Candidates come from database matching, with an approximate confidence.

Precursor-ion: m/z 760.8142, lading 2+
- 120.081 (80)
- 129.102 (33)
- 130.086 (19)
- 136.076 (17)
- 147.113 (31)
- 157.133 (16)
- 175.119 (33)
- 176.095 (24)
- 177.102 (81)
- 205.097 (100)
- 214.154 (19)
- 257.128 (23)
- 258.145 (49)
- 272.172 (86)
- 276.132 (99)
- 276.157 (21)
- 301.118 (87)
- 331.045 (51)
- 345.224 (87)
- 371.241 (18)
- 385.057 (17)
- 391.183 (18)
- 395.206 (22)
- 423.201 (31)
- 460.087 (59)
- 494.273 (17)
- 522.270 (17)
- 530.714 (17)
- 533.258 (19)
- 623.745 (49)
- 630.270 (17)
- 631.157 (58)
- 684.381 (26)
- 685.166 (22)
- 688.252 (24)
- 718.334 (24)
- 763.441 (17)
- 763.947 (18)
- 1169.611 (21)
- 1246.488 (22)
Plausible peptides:
1. GFAFVDLANAADEK and an iron(III) ion in place of three protons (+52.911 Da), position not fixed by the fragments (confidence 0.90)
Observed mass: 1519.614 Da
Peaks accounted for:
imm(F) 120.08
y1-H2O 129.10
y1-NH3 130.09
y1 147.11
a2 177.10
b2 205.10
y2-H2O 258.15
b3 276.13
y2 276.16
y3 391.18
a4 395.21
b4 423.20
a5 494.27
b5 522.27
y5 533.26
y6-NH3 630.27
y7 718.33

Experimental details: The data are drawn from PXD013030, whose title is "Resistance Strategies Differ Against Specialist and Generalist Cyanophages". The peptides come from proteins digested with trypsin. Fragmentation by HCD; spectra measured on Q Exactive.